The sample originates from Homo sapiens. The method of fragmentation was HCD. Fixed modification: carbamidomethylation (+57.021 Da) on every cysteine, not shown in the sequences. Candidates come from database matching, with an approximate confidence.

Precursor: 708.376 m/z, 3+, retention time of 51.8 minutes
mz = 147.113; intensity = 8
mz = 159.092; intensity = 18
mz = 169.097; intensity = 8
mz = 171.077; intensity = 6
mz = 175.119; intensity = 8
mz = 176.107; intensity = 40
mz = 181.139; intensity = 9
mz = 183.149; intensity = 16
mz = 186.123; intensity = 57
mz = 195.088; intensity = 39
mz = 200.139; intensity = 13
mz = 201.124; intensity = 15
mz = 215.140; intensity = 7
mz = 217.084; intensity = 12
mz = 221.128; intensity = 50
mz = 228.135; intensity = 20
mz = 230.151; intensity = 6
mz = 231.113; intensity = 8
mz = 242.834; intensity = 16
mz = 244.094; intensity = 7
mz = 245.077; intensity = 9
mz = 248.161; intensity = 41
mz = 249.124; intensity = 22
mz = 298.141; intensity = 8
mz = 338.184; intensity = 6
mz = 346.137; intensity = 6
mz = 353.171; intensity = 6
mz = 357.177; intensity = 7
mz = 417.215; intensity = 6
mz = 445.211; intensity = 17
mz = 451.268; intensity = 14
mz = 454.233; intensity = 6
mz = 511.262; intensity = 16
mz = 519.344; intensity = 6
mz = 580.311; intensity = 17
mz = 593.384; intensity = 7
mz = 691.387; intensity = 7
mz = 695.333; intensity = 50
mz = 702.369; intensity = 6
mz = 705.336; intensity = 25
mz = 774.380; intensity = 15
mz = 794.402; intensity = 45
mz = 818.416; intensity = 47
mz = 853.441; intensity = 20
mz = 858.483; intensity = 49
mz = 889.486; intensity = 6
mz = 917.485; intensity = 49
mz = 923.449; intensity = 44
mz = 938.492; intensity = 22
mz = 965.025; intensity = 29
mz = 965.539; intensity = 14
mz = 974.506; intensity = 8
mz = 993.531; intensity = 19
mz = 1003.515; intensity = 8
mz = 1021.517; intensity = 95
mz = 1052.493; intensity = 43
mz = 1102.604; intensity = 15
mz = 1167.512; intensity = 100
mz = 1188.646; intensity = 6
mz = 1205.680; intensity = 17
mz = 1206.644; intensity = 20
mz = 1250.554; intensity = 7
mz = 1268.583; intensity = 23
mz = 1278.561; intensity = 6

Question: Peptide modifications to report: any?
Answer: No, nothing to report.

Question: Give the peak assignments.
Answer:
147.11 y1+
195.09 b2+
228.14 GGL internal
230.15 y2-H2O+
244.09 EGG internal
248.16 y2+
298.14 PAE internal
353.17 b8++
357.18 GLEG internal
445.21 PAEF internal
454.23 PGLEG internal
511.26 y9++
702.37 parent-H2O+++
705.34 b8+
818.42 b9+
853.44 y7+
889.49 a10+
917.49 b10+
938.49 b19++
965.03 y19++
974.51 b11+
993.53 y20++
1003.52 y9-H2O+
1021.52 y9+
1102.60 b12+
1188.65 y11-H2O+
1206.64 y11+

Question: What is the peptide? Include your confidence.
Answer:
- HGPGLEGGLVGKPAEFTIDTK - near certain, 99%

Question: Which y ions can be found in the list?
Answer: y1, y2, y7, y9, y11, y19 and y20.

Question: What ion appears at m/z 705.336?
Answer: Peak at m/z 705.336, assigned b8+: the first 8 residues (HGPGLEGG), charge 1+.

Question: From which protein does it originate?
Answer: Filamin-B (FLNB, O75369), residues 1046 to 1066.